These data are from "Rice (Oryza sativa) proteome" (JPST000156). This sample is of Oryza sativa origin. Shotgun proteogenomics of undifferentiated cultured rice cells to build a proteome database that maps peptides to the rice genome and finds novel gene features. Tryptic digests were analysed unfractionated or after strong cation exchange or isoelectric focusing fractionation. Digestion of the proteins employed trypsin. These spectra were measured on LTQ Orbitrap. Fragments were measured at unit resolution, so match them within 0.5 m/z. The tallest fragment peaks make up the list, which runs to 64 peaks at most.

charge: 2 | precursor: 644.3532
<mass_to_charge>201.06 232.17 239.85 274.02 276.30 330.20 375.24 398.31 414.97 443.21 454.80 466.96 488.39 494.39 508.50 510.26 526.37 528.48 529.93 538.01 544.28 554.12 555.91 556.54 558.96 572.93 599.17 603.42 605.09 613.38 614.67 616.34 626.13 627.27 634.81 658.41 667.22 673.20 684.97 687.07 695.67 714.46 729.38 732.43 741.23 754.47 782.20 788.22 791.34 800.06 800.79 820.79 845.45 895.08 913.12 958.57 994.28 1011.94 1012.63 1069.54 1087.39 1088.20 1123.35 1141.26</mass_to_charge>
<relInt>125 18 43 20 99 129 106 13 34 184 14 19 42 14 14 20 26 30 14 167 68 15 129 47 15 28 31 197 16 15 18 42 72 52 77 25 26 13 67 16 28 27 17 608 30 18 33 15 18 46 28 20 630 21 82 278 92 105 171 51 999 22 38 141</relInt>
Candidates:
#1 TVEILEDLVEK, probability 99%
Modifications: none
Calculated monoisotopic mass: 1286.6969 Da
Mass error: -4.0 ppm
Bonds covered: 8 of 10
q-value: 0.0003
Order not shown by the fragments: T1-V2, E10-K11
Peak labels:
  201.06 b2
  276.30 y2
  330.20 b3
  375.24 y3
  443.21 b4
  488.39 y4
  544.28 y9 2+
  603.42 y5
  667.22 b6-H2O
  714.46 y6-H2O
  732.43 y6
  845.45 y7
  958.57 y8
  1012.63 b9
  1069.54 y9-H2O
  1087.39 y9
  1088.20 y9 13C